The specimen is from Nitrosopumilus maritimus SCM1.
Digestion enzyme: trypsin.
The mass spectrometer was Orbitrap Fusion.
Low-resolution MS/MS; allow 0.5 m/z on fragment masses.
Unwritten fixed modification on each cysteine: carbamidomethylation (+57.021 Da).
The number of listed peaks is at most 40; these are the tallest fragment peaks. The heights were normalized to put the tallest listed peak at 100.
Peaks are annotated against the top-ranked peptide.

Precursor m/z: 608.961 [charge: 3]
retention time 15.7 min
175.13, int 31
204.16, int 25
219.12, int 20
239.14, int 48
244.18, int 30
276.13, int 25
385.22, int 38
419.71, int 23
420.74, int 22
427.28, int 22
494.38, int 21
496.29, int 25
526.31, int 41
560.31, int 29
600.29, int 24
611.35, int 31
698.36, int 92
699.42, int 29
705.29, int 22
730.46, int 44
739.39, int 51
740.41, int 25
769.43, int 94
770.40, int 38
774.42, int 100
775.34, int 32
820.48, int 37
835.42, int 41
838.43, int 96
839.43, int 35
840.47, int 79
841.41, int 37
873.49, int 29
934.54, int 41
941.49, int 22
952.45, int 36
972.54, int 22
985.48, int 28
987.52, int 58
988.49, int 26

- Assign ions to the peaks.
  y1	175.13
y3	427.28
y4	526.31
y6	698.36
y7	769.43
y7 2+	385.22
y8	840.47
y9	987.52
y9 2+	494.38
y14 3+	496.29
b2	239.14
b7	739.39
b8	838.43
b8 2+	419.71
b9	985.48
y6 isotope	699.42
b7 isotope	740.41
y7 isotope	770.40
b8 isotope	839.43
y8 isotope	841.41
y9 isotope	988.49

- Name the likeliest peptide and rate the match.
  1. THTNVEGVFAAGDVHDR (confident)

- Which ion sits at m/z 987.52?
  You are looking at y9 at m/z 987.52, which corresponds to the last 9 residues (FAAGDVHDR), charge 1+.

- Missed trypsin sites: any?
  Missed cleavages: none.

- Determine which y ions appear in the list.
  y1, y3, y4, y6, y7, y8, y9 and y14.